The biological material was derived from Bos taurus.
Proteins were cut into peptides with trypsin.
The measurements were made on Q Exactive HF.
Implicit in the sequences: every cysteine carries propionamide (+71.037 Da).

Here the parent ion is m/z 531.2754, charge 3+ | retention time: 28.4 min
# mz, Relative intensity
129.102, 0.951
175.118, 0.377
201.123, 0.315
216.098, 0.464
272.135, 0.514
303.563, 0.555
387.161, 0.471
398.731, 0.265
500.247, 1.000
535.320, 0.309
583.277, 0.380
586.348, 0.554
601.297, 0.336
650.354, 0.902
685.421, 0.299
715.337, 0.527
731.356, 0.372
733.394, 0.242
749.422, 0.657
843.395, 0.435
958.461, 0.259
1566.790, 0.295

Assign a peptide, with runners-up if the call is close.
RN[Deamidated]DITNQVDLM[Oxidation]KK (99%)

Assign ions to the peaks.
- 500.247: b4
- 129.102: y1-H2O
- 650.354: y5
- 749.422: y6
- 715.337: b6
- 272.135: b2
- 387.161: b3
- 216.098: int(TN)
- 843.395: b7
- 583.277: b5-H2O
- 601.297: b5
- 685.421: y6-CH4SO

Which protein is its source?
2-Hydroxyacid oxidase 2 (HAO2, Q3ZBW2), residues 166 to 178.